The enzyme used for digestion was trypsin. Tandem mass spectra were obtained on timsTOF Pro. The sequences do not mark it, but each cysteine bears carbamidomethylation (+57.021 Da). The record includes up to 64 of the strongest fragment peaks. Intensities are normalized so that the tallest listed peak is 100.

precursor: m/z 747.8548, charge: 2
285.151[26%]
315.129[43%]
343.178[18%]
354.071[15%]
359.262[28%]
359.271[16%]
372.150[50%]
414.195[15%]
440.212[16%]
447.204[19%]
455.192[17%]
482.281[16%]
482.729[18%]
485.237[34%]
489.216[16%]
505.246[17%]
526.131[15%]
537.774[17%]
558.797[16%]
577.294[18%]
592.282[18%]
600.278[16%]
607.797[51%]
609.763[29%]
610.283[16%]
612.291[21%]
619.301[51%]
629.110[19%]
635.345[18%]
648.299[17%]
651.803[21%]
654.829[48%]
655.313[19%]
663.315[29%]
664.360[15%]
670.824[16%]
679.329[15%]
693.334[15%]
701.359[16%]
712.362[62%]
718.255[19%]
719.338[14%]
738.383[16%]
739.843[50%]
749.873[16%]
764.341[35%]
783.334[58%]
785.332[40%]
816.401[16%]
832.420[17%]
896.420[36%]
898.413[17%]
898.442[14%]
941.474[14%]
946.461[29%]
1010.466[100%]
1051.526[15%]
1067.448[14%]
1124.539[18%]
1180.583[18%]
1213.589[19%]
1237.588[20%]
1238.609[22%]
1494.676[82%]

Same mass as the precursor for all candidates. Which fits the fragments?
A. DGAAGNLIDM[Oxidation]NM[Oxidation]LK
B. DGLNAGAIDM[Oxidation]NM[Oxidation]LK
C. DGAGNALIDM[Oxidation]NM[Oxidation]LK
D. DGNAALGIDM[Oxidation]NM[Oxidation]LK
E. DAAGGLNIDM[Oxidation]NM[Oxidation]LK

E, sequence DAAGGLNIDM[Oxidation]NM[Oxidation]LK. The counts of b and y ions that match are 6 for A, 3 for B, 3 for C, 3 for D and 10 for E.

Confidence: high, 99%
Peak labels: 315.129 (b4), 372.150 (b5), 485.237 (b6), 619.301 (y11++), 712.362 (b8), 719.338 (y6-CH4SO), 783.334 (y6), 832.420 (y7-CH4SO), 896.420 (y7), 946.461 (y8-CH4SO), 1010.466 (y8), 1180.583 (y10), 1237.588 (y11)